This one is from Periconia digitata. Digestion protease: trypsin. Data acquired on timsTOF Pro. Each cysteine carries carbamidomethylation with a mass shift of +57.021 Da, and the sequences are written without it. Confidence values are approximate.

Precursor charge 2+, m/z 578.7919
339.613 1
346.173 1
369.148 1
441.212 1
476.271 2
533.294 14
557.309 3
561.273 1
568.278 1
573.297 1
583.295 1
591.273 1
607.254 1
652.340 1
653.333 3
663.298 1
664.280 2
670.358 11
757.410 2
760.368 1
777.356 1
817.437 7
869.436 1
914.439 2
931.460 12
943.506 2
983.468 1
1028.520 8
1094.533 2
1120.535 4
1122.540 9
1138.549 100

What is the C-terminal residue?
R = arginine.

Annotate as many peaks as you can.
476.271 -> y4 | 533.294 -> y5 | 670.358 -> y6 | 817.437 -> y7 | 931.460 -> y8 | 1028.520 -> y9 | 346.173 -> y3-NH3 | 652.340 -> y6-H2O | 653.333 -> y6-NH3 | 914.439 -> y8-NH3 | 607.254 -> b5-NH3 | 663.298 -> b6-H2O | 664.280 -> b6-NH3 | 777.356 -> b7-NH3

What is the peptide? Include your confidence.
QPNFHGITSR 0.99

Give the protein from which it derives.
Uncharacterized protein (PDIGIT_LOCUS4194, A0A9W4UAH7), residues 138 to 147.